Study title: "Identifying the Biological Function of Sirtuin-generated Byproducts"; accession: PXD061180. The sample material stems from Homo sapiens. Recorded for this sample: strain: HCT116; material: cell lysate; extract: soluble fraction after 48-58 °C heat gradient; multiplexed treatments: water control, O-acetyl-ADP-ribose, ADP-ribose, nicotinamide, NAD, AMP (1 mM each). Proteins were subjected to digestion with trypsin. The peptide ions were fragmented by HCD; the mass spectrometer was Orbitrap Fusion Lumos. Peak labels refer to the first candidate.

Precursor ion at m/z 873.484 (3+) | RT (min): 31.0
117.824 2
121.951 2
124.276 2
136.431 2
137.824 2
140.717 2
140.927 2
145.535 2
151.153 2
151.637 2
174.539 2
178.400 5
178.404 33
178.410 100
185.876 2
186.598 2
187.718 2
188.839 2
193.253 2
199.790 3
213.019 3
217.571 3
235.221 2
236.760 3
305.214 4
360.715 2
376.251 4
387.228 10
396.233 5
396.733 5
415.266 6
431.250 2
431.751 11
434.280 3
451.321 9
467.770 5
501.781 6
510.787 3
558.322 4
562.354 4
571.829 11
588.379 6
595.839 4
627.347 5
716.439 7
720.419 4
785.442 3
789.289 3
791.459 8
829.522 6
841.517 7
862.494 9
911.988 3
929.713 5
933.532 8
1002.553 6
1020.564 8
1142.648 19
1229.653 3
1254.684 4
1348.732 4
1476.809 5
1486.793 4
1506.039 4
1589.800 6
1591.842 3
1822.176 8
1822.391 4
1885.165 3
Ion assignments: 305.214 intact tag, 376.251 b1, 415.266 y5++, 451.321 y1, 562.354 b3, 571.829 y8++, 588.379 y2, 627.347 y9-NH3++, 716.439 y4, 720.419 b5, 791.459 b6, 829.522 y5, 862.494 b7, 933.532 b8, 1002.553 b9-H2O, 1020.564 b9, 1142.648 y8, 1348.732 b13, 1476.809 b14
First choice: [TMTpro]-AVSGTAAASLGSAQPTDLGAHK[TMTpro]
Estimated confidence: confident
Modifications: a TMTpro tag on the N-terminus and a TMTpro tag on K22
Calculated monoisotopic mass: 2617.4321 Da
Intensity explained: 30%
Source protein: Interferon regulatory factor 2-binding protein 2 (IRF2BP2, Q7Z5L9)
Protein's organism: Homo sapiens
Order taken from the database: V2-S3, G4-T5, L10-A13, P15-D17, G19-A20